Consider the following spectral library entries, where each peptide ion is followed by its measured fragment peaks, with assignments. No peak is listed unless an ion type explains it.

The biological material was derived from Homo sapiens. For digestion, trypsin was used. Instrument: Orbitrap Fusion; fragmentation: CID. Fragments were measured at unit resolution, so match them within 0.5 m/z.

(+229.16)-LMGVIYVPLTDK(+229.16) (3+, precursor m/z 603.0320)
376.3(135) [y1]
401.8(625) [y5++]
451.4(60) [y6++]
453.9(407) [b6++]
491.2(139) [y2]
492.3(22) [y2 iso1]
503.4(1000) [b7++]
592.2(111) [y3]
593.4(43) [y3 iso1]
659.1(336) [b10++]
716.4(39) [b11++]
802.5(656) [y5]
803.5(186) [y5 iso1]
906.5(155) [b6]
1005.5(441) [b7]
1006.7(166) [b7 iso1]
Estimated probability: 99%

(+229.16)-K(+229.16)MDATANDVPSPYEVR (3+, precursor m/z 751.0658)
274.2(46) [y2]
417.4(371) [b3++]
452.8(42) [b4++]
595.9(43) [b7++]
653.6(1000) [b8++]
663.2(35) [y5]
664.2(11) [y5 iso1]
703.0(442) [b9++]
745.4(97) [precursor-H2O+++]
847.4(441) [y7]
848.6(199) [y7 iso1]
946.5(170) [y8]
1039.2(30) [b15++]
1175.6(14) [y10]
1305.8(24) [b8]
1306.6(17) [b8 iso1]
1404.9(68) [b9]
1405.8(24) [b9 iso1]
1418.7(67) [y13]
1419.8(35) [y13 iso1]
Estimated probability: 99%

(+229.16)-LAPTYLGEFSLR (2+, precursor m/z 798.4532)
315.2(121) [a1]
343.3(325) [b1]
375.4(27) [y3]
414.2(240) [b2]
522.1(172) [y4]
523.2(23) [y4 iso1]
708.4(72) [y6]
775.4(131) [b5]
789.4(105) [precursor-H2O++]
821.4(70) [y7]
860.5(25) [a6]
888.5(118) [b6]
1074.6(191) [b8]
1182.7(1000) [y10]
1253.7(337) [y11]
1308.7(75) [b10]
1403.7(29) [b11-H2O]
Estimated probability: 99%

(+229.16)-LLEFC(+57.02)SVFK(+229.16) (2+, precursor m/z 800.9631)
315.2(136) [a1]
343.2(379) [b1]
376.2(308) [y1]
428.3(45) [a2]
456.4(374) [b2]
523.3(600) [y2]
524.3(47) [y2 iso1]
557.3(83) [a3]
585.3(872) [b3]
586.4(100) [b3 iso1]
622.4(234) [y3]
704.5(69) [a4]
732.5(258) [b4]
791.9(1000) [precursor-H2O++]
869.6(582) [y5]
892.5(207) [b5]
893.4(44) [b5 iso1]
961.5(77) [b6-H2O]
979.5(201) [b6]
980.4(60) [b6 iso1]
1016.7(959) [y6]
1050.6(74) [a7]
1060.6(187) [b7-H2O]
1078.6(312) [b7]
1127.7(134) [y7-H2O]
1145.6(653) [y7]
1146.5(111) [y7 iso1]
1225.7(299) [b8]
1226.7(68) [b8 iso1]
1258.7(721) [y8]
1259.7(125) [y8 iso1]
Estimated probability: 99%